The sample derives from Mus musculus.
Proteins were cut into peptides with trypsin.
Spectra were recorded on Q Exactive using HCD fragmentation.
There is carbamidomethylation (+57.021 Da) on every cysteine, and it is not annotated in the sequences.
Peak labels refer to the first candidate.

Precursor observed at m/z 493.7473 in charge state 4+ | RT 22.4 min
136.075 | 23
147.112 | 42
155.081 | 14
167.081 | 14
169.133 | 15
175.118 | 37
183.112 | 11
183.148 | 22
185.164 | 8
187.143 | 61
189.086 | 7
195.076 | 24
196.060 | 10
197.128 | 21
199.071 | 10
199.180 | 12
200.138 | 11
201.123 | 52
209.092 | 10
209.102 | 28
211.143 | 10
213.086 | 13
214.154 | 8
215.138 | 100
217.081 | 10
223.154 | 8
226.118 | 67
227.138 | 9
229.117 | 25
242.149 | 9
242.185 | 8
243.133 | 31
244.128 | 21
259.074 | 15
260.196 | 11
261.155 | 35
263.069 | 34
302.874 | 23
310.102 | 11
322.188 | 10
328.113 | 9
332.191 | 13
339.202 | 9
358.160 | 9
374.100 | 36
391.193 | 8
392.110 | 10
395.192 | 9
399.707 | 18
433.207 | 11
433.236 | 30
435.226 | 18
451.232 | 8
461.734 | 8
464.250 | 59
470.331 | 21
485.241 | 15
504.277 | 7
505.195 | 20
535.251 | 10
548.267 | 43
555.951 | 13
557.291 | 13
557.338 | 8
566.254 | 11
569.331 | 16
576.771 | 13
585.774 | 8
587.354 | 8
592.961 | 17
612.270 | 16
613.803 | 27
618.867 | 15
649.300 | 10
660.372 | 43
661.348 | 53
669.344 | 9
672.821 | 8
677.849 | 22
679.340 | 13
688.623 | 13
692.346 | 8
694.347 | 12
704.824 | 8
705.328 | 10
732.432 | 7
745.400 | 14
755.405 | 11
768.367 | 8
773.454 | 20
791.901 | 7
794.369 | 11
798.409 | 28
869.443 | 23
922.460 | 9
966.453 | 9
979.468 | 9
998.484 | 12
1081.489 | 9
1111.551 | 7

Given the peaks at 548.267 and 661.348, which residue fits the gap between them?
Difference 113.081, in line with leucine or isoleucine (L/I) (residue mass 113.084).

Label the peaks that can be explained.
y1 147.11, a2 215.14, b2 243.13, y2-NH3 244.13, y2 261.16, internal AHI 322.19, y3 332.19, internal DLE 358.16, internal EM[+15.9949]D-H2O 374.10, y7-NH3++ 391.19, internal EM[+15.9949]D 392.11, y7++ 399.71, y4 433.24, y8++ 435.23, internal LEAH 451.23, b4 505.20, y5 548.27, y11++ 613.80, y6 661.35, y12++ 677.85, y14++ 791.90, y7 798.41, y8 869.44, y9 998.48

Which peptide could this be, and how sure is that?
1. LEM[+15.9949]DLKDLEAHIDTANK [near certain, 99%]